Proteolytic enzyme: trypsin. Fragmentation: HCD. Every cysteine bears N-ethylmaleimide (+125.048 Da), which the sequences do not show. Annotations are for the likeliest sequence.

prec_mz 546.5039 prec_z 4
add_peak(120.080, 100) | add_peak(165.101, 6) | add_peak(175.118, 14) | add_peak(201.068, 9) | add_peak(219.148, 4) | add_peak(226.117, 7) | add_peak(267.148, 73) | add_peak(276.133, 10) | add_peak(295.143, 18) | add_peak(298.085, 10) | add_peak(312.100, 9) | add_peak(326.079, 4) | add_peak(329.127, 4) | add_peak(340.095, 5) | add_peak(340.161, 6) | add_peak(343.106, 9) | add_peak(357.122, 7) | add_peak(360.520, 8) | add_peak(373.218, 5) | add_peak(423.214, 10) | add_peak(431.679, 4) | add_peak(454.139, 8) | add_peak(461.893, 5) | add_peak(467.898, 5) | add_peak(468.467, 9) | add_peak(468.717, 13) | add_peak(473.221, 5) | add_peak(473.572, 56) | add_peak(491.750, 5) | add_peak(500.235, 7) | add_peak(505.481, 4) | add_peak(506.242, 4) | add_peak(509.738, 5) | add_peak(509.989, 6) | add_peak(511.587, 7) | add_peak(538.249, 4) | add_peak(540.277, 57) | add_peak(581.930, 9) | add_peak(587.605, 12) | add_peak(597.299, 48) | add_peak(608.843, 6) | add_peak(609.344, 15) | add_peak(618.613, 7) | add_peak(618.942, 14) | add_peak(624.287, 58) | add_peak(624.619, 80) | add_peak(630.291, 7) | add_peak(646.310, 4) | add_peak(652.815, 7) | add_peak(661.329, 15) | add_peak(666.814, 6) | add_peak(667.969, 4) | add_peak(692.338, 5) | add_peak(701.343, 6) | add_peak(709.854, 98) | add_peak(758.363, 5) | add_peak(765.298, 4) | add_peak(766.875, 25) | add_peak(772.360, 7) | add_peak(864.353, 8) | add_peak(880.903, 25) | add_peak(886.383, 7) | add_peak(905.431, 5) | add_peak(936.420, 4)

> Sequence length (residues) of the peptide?
Length: 16 residues.

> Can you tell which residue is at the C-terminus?
That is arginine (R).

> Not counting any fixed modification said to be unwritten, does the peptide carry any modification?
No modification to report.

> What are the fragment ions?
mz,ion
175.118,y1
491.750,y7++
540.277,y8++
360.520,y8+++
597.299,y9++
661.329,y10++
709.854,y11++
473.572,y11+++
766.875,y12++
511.587,y12+++
880.903,y13++
587.605,y13+++
630.291,y14+++
509.738,y15++++
295.143,b2
765.298,b5
652.815,y10-NH3++
701.343,y11-NH3++
758.363,y12-NH3++
936.420,y14-NH3++
267.148,a2
226.117,internal PQ
276.133,internal FQ
329.127,internal QC-CO
340.161,internal NPQ
343.106,internal CN
357.122,internal QC
423.214,internal HWV
120.080,Imm-F
509.989,y15++++ iso1

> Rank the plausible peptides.
FFQCNPQNPHWVNRDR
Posterior probability: 99%